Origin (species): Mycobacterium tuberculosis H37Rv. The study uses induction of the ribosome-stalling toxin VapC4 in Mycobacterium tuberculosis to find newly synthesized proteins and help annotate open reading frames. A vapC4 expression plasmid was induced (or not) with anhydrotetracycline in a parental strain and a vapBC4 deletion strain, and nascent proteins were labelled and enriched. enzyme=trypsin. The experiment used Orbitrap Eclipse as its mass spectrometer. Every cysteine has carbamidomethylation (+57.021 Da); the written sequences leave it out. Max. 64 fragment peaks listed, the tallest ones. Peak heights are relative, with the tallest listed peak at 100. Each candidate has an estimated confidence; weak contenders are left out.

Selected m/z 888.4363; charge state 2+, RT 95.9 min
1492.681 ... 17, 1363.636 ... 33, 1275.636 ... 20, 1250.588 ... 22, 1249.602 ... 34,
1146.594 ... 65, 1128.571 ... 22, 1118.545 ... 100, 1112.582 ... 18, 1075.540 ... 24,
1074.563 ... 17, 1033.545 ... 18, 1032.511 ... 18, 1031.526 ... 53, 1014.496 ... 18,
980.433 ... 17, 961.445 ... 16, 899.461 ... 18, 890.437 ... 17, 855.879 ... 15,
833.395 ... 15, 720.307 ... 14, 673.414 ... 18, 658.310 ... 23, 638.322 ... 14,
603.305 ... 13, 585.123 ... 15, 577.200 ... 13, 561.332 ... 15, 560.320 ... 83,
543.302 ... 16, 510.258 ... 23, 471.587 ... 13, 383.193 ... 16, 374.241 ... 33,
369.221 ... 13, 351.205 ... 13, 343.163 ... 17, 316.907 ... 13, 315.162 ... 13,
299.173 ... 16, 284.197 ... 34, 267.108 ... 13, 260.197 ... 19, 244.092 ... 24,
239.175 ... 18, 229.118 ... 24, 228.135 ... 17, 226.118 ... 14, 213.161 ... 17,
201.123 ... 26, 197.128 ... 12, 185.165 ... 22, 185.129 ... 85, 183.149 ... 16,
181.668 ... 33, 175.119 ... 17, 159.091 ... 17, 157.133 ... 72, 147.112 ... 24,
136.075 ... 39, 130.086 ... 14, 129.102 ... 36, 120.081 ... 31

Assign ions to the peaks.
129.102 y(1)-H2O
130.086 y(1)-NH3
147.112 y(1)
157.133 a(2)
159.091 W immonium
185.129 b(2)
185.165 int(LV-CO)
201.123 int(VE-CO)
213.161 int(LV)
228.135 int(NL)
229.118 int(VE)
244.092 int(EN)
260.197 y(2)
284.197 b(3)
343.163 int(VEN)
374.241 y(3)
510.258 b(5)-NH3
543.302 y(4)-NH3
560.320 y(4)
673.414 y(5)
899.461 y(7)-NH3
1014.496 y(8)-NH3
1031.526 y(8)
1118.545 y(9)
1249.602 y(10)
1363.636 y(11)
1492.681 y(12)

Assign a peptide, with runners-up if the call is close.
ALVENMSDQDIWNLK (firm, 99%)